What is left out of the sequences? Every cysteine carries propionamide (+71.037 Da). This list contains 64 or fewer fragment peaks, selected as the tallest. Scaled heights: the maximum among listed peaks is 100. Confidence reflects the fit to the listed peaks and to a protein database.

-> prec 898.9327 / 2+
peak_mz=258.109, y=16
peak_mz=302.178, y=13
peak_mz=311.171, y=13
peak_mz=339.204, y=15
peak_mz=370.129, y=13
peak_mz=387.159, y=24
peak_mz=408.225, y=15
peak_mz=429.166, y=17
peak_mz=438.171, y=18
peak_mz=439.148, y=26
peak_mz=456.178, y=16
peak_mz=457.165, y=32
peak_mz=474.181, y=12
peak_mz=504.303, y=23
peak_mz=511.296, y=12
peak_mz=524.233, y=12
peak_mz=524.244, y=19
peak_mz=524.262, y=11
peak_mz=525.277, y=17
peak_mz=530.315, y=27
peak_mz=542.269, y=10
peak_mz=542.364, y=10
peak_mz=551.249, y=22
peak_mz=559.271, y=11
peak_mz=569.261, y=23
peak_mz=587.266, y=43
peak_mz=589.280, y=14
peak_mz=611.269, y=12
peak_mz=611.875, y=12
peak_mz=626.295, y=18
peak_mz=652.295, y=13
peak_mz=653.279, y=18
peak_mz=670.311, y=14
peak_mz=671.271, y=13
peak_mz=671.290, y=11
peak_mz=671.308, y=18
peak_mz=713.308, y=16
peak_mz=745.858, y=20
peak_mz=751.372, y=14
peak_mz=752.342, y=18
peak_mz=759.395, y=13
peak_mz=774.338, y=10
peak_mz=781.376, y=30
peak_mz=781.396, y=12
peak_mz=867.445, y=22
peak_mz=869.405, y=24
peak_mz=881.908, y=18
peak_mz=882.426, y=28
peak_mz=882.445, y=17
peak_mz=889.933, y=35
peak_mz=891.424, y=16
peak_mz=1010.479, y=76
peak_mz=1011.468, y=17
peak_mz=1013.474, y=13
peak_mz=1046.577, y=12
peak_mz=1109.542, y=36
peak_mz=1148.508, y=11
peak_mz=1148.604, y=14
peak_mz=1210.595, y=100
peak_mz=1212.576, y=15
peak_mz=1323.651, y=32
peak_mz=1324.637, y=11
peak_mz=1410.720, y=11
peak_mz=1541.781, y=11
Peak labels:
- 1210.595: y10
- 1010.479: y8
- 587.266: b5
- 1109.542: y9
- 889.933: precursor-H2O++
- 457.165: b4-NH3
- 1323.651: y11
- 781.376: y6
- 882.426: y7
- 387.159: b3
- 569.261: b5-H2O
- 456.178: b4-H2O
- 258.109: b2
- 670.311: b6-H2O
- 370.129: b3-NH3
- 474.181: b4
- 559.271: a5
- 671.290: b6-NH3
- 1410.720: y12
First choice: QEESITVQTMM[+15.9949]NTLR (confidence 0.50); else QEESITVQTM[+15.9949]MNTLR (confidence 0.45)
Protein match: Secernin-1 (SCRN1, Q12765); Position in protein: 245-259; Species: Homo sapiens

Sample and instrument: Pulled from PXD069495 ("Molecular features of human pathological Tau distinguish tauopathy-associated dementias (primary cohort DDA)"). organism=Homo sapiens. Experimental condition: material: cerebral cortex; clinical group: chronic traumatic encephalopathy; extract: sarkosyl-insoluble fraction. The peptides come from proteins digested with trypsin. Mass spectrometer used: timsTOF Pro.